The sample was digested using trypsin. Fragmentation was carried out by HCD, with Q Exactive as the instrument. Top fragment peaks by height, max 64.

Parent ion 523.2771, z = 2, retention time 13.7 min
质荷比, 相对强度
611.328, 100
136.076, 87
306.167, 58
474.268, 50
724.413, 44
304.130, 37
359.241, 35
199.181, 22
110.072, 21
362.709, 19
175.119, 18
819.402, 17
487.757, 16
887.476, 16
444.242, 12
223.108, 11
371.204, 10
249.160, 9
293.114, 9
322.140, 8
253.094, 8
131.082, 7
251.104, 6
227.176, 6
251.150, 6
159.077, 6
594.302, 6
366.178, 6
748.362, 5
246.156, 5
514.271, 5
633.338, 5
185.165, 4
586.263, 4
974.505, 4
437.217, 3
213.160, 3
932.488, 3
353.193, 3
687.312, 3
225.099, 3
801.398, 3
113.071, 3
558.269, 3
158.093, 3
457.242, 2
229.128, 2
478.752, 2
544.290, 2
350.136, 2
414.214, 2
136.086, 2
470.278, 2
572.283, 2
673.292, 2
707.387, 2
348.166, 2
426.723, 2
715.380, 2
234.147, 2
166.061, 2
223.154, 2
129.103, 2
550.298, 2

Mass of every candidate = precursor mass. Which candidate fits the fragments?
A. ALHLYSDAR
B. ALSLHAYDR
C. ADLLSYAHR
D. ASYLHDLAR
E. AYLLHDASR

D, sequence ASYLHDLAR. A count of matched b and y ions gives 4 for A, 3 for B, 3 for C, 16 for D and 3 for E.

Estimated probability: 99%
Annotation:
m/z 110.072: Imm-H
m/z 131.082: a2
m/z 136.076: Imm-Y
m/z 158.093: y1-NH3
m/z 159.077: b2
m/z 175.119: y1
m/z 223.108: int SY-CO
m/z 223.154: int LH-CO
m/z 225.099: int HD-CO
m/z 229.128: y2-NH3
m/z 246.156: y2
m/z 251.104: int SY
m/z 251.150: int LH
m/z 253.094: int HD
m/z 304.130: b3-H2O
m/z 306.167: y5(2+)
m/z 322.140: b3
m/z 359.241: y3
m/z 362.709: y6(2+)
m/z 366.178: int LHD
m/z 414.214: int YLH
m/z 437.217: int HDLA
m/z 444.242: y7(2+)
m/z 457.242: y4-NH3
m/z 474.268: y4
m/z 478.752: y8-H2O(2+)
m/z 487.757: y8(2+)
m/z 514.271: prec-H2O(2+)
m/z 544.290: a5
m/z 572.283: b5
m/z 594.302: y5-NH3
m/z 611.328: y5
m/z 687.312: b6
m/z 707.387: y6-NH3
m/z 724.413: y6
m/z 887.476: y7
m/z 974.505: y8